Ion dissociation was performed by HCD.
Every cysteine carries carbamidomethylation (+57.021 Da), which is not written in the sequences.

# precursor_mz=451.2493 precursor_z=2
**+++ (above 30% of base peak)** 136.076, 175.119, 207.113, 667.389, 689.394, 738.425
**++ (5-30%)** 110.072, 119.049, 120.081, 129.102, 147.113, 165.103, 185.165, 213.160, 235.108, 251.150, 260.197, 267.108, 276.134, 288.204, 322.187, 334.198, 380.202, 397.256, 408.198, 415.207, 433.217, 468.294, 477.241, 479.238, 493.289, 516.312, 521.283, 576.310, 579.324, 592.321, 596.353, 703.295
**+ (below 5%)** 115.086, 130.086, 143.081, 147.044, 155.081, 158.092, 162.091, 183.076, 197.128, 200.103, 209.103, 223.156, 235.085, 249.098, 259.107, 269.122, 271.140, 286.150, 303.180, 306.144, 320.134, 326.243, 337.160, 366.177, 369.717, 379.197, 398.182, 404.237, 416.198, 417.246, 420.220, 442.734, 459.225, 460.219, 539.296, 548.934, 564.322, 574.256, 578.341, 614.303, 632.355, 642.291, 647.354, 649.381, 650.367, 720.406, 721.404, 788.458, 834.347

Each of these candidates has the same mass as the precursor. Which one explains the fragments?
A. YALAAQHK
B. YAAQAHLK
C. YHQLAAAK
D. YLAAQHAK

Choose B, YAAQAHLK.

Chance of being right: 99%
Ion assignments:
136.076 → Y immonium
667.389 → y6
207.113 → a2
738.425 → y7
235.108 → b2
468.294 → y4
397.256 → y3
596.353 → y5
408.198 → int AQAH
579.324 → y5-17
110.072 → H immonium
251.150 → int HL
334.198 → y6^2
147.113 → y1
322.187 → int AHL
260.197 → y2
129.102 → y1-18
369.717 → y7^2
209.103 → int AH
130.086 → y1-17
200.103 → int AQ
442.734 → prec-17^2
337.160 → int QAH
115.086 → int AA-28
306.144 → b3
650.367 → y6-17
143.081 → int AA
721.404 → y7-17
223.156 → int HL-28
271.140 → int AAQ